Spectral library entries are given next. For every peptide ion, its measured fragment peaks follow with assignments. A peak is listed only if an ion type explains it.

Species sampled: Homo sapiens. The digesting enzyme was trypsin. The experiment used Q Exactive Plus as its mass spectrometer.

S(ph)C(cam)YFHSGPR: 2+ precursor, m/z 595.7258
  <863.4109, 15> y7
  <700.3496, 65> y6
  <677.2480, 7> b5-H3PO4
  <553.2820, 36> y5
  <546.7360, 100> parent-H3PO4 2+
  <491.0984, 3> b3
  <432.2103, 4> y7 2+
  <416.2238, 46> y4
  <393.1195, 10> b3-H3PO4
  <350.6788, 6> y6 2+
  <329.1923, 18> y3
  <328.0343, 4> b2
  <277.1444, 10> y5 2+
  <272.1706, 4> y2
  <268.1392, 3> y5-H2O 2+
  <255.1447, 5> y2-NH3
  <230.0584, 6> b2-H3PO4
  <175.1190, 7> y1
  <120.0804, 5> F immonium
Reliability: 0.99

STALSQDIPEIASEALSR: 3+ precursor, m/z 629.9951
  <1072.5577, 88> y10
  <846.4666, 48> y8
  <733.3804, 100> y7
  <703.3297, 13> b7
  <662.3458, 79> y6
  <575.3122, 12> y5
  <536.7866, 18> y10 2+
  <446.2719, 33> y4
  <444.2091, 8> internal LSQD
  <375.2348, 7> y3
  <373.2041, 6> b4
  <340.1878, 7> internal IPE
  <331.1235, 24> internal SQD
  <260.1229, 31> b3
  <242.1128, 30> b3-H2O
  <227.1014, 50> internal PE
  <201.1234, 21> internal LS
  <199.1076, 24> internal PE-CO
  <189.0870, 7> b2
  <175.1189, 18> y1
  <171.0759, 23> b2-H2O
Reliability: 0.99

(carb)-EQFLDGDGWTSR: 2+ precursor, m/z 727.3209
  <1153.5249, 28> y10
  <1006.4576, 54> y9
  <893.3727, 100> y8
  <778.3458, 89> y7
  <606.2976, 62> y5
  <549.2820, 6> y4
  <448.1806, 20> b3
  <363.1988, 17> y3
  <301.1143, 74> b2
  <284.0871, 4> b2-NH3
  <262.1507, 4> y2
  <175.1185, 14> y1
  <173.0554, 33> b1
  <159.0925, 3> W immonium
  <120.0807, 22> F immonium
Reliability: 0.90